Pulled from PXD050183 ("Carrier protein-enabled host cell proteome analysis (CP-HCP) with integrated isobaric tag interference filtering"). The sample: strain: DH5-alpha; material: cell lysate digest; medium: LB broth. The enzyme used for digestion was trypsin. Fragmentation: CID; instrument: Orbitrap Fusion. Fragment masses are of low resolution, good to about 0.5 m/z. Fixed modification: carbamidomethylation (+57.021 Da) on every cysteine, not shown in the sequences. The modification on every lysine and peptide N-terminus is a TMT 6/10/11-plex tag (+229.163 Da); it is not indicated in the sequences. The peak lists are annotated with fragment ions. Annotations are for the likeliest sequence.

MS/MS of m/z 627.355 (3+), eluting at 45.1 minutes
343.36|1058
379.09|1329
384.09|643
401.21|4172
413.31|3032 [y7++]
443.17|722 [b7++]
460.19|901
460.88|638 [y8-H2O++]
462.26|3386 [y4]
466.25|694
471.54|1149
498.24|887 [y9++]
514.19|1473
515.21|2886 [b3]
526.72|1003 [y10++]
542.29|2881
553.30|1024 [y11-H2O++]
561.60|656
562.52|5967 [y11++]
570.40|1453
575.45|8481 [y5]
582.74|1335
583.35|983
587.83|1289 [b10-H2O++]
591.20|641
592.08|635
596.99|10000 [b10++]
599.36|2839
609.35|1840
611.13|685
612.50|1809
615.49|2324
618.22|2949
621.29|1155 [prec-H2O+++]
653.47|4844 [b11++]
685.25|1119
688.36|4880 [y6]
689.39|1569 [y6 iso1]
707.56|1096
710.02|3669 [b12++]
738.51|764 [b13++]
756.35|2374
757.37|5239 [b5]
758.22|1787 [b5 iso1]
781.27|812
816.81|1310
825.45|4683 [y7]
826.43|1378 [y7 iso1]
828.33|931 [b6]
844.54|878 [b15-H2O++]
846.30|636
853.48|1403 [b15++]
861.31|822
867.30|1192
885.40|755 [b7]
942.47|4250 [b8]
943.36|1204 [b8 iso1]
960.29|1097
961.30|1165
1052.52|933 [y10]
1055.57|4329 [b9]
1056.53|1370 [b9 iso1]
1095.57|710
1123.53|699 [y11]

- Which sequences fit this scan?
  DAVLEAGGLHIIGTER
Match confidence: confident
Could also be: none found

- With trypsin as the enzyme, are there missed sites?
  None present.

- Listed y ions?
  y4, y5, y6, y7, y9, y10 and y11.